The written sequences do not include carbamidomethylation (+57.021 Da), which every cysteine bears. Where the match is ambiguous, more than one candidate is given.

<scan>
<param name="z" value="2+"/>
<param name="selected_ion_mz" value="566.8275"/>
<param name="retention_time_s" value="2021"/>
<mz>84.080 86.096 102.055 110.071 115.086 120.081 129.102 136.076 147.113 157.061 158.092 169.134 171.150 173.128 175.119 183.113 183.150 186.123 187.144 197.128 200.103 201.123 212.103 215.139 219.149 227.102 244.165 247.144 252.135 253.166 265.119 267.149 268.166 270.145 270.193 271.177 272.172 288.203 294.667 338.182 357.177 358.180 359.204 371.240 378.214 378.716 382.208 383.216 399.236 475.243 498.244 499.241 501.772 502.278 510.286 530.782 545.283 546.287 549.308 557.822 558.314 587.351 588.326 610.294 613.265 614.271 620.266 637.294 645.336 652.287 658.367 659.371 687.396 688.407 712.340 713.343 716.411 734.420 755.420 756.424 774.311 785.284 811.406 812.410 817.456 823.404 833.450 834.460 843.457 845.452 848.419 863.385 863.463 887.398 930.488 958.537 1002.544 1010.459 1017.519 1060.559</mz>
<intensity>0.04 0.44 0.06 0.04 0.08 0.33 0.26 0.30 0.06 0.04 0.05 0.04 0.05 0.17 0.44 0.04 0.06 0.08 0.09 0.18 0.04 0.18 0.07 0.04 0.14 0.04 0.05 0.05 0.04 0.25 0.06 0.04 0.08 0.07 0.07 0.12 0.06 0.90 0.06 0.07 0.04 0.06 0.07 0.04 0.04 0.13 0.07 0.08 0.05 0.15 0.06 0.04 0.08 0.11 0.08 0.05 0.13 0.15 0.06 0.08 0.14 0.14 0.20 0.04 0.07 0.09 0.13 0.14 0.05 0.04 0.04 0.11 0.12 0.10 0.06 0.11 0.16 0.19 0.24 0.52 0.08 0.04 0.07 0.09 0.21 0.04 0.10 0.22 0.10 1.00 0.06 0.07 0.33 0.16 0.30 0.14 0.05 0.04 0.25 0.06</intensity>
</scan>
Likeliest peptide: LREFGLELR, 99%
Intensity explained: 42%
Bonds covered: 7 of 8
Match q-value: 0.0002
Ion assignments: 86.096 = imm L/I, 102.055 = imm E, 120.081 = imm F, 158.092 = y1-17, 175.119 = y1, 253.166 = b2-17, 270.193 = b2, 271.177 = y2-17, 288.203 = y2, 359.204 = y6-17^2+, 371.240 = a3, 382.208 = b3-17, 399.236 = b3, 501.772 = y8-17^2+, 510.286 = y8^2+, 557.822 = precursor-18^2+, 558.314 = precursor-17^2+, 587.351 = y5, 716.411 = b6, 734.420 = y6, 817.456 = a7, 845.452 = b7, 863.463 = y7, 958.537 = b8, 1002.544 = y8-17

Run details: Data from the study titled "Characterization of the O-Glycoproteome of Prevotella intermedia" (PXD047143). Sample organism: Prevotella intermedia ATCC 25611 = DSM 20706. The sample: strain: ATCC 25611. Digestion protease: trypsin. The mass spectrometer used for acquisition was Orbitrap Fusion Lumos.